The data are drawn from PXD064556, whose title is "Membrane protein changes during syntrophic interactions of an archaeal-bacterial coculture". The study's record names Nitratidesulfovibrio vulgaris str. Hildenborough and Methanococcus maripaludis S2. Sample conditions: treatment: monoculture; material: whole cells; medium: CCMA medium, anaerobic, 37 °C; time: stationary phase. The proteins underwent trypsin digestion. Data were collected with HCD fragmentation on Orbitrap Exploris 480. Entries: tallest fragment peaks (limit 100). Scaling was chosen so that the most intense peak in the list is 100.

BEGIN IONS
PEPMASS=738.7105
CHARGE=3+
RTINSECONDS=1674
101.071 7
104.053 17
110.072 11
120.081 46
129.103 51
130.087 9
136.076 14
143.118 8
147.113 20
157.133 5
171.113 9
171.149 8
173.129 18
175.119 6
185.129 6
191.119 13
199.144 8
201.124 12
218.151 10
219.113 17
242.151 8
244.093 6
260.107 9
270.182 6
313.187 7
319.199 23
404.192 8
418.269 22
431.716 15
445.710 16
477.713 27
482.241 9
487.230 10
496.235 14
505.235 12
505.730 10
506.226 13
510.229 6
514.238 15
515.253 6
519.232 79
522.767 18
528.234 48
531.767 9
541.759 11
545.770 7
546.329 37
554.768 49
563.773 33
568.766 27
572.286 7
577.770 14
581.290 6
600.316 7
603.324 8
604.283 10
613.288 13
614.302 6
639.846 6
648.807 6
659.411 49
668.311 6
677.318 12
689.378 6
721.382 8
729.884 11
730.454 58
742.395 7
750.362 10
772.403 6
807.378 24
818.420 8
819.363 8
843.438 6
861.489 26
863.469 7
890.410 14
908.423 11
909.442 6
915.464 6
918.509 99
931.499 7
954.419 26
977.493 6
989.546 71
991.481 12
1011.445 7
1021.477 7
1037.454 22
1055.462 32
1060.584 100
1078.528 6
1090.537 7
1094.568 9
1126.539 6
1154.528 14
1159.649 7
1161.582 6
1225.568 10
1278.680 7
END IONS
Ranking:
1. FAIRDM[+15.9949]GM[+15.9949]TVAAGMAIQVTAK, confident
Modifications: oxidation on M6 and oxidation on M8; Formula: C94H160N26O29S3; Calculated mass: 2213.1007 Da; Precursor mass error: +4.1 ppm; Bond coverage: 17 of 20; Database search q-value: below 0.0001; Taxon: Methanococcus maripaludis; Residues the ladder does not order: F1-A2, I3-D5
Assigned peaks: 147.113 y1; 218.151 y2; 319.199 y3; 418.269 y4; 546.329 y5; 659.411 y6; 730.454 y7; 861.489 y8; 918.509 y9; 989.546 y10; 1060.584 y11; 1159.649 y12; 219.113 b2; 603.324 b5; 750.362 b6; 807.378 b7; 404.192 b7^2+; 954.419 b8; 477.713 b8^2+; 1055.462 b9; 528.234 b9^2+; 1154.528 b10; 577.770 b10^2+; 1225.568 b11; 613.288 b11^2+; 648.807 b12^2+; 677.318 b13^2+; 129.103 y1-H2O; 130.087 y1-NH3; 201.124 y2-NH3; 1037.454 b9-H2O; 519.232 b9-H2O^2+; 1090.537 b10-CH4SO; 568.766 b10-H2O^2+; 604.283 b11-H2O^2+; 668.311 b13-H2O^2+; 890.410 b17-NH3^2+; 191.119 a2; 1126.539 a10; 143.118 int(VA-CO); 157.133 int(AI-CO); 171.113 int(VA); 185.129 int(AI); 242.151 int(IQ); 260.107 int(AGM); 313.187 int(AIQ); 101.071 Imm-Q; 104.053 Imm-M; 120.081 Imm-F